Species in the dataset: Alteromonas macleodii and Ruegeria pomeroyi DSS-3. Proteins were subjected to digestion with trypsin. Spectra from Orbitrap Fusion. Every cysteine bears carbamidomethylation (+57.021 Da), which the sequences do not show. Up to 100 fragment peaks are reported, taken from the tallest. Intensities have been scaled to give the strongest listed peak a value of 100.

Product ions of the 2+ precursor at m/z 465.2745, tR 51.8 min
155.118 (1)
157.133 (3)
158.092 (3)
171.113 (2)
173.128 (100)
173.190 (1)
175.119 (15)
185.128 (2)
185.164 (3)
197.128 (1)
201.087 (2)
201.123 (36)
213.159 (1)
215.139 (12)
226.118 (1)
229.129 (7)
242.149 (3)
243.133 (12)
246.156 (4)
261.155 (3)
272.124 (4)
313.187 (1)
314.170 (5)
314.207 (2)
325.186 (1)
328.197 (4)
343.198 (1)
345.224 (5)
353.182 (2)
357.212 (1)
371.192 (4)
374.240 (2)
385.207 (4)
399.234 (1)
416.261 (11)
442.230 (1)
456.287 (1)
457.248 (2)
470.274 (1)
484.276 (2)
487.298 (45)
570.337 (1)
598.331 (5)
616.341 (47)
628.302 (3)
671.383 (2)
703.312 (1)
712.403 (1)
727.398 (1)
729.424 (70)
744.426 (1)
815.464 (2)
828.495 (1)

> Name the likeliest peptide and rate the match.
TVIEAAVAR
Certainty: 99%
Next best: none in contention

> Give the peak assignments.
y1-NH3	158.092
internal-AV	171.113
a2	173.128
y1	175.119
internal-VI-CO	185.164
internal-EA	201.087
b2	201.123
internal-VI	213.159
internal-IE-CO	215.139
y2-NH3	229.129
internal-AAV	242.149
internal-IE	243.133
y2	246.156
internal-EAA	272.124
internal-IEA	314.170
b3	314.207
y3-NH3	328.197
y3	345.224
internal-EAAV	371.192
internal-IEAA	385.207
y4-NH3	399.234
y4	416.261
y5-NH3	470.274
y5	487.298
y6-H2O	598.331
y6	616.341
y7-NH3	712.403
y7	729.424
y8	828.495
Apparently also in the isolation window: LAQEILNK/2 at m/z 464.78, with b2 185.128, y2 261.155, b3 313.187, y3 374.240, b4 442.230, y6 744.426, y7 815.464